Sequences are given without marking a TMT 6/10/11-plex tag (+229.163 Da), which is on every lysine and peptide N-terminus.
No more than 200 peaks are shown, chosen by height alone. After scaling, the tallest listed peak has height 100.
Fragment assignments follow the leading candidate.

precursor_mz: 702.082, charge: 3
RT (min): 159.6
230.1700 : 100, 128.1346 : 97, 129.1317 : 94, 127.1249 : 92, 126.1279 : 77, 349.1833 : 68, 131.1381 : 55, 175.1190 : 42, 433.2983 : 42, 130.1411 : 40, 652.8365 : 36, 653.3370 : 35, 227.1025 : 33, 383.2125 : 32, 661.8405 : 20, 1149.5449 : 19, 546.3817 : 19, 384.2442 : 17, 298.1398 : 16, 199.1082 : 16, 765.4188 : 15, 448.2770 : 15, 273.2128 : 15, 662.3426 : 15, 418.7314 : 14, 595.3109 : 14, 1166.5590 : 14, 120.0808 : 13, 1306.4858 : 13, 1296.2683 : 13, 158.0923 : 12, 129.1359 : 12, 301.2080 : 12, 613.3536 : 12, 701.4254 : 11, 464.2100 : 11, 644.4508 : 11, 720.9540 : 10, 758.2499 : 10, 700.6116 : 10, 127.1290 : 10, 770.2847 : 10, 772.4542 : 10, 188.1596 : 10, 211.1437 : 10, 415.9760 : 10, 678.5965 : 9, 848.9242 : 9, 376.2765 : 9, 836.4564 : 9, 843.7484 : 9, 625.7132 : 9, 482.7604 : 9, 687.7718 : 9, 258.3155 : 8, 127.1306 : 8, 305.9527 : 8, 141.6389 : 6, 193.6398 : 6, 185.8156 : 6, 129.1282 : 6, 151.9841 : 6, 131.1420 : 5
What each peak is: 376.28 is y1 +K; 433.30 is y2 +G; 546.38 is y3 +L; 448.28 is b2 +FA; 595.31 is b3 +M[Oxidation]; 765.42 is b5 +LG; 836.46 is b6 +A; 772.45 is b6-CH4SO; 120.08 is immonium F; 230.17 is intact tag; 126.13 is tag reporter; 127.12 is tag reporter; 127.13 is tag reporter; 127.13 is tag reporter; 128.13 is tag reporter; 129.13 is tag reporter; 129.13 is tag reporter; 129.14 is tag reporter; 130.14 is tag reporter; 131.14 is tag reporter; 131.14 is tag reporter
Candidate: FAM[Oxidation]LGAAGAIAPEILGK
Posterior probability: 0.90
Alternative assignments: none found
Elemental formula: C91[13C]8H164N20[15N]2O25S
Explained intensity: 53%
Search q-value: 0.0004
Residues the ladder does not order: F1-A2, L4-G5, A7-I14

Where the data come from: organism=Arabidopsis thaliana. Thylakoid membrane proteins digested, TMT 6-plex labelled, mid-pH RPLC fractionated (24 concatenated fractions, 12 combined for Fe3+-NTA IMAC phosphopeptide enrichment); nanoLC (100 cm C18, 240 min gradient) Q Exactive HCD data-dependent acquisition. The sample: material: leaf thylakoid membrane; extract: phosphopeptides (Fe3+-NTA IMAC enrichment); fraction: 03. Digestion enzyme: trypsin. Data were collected on Q Exactive.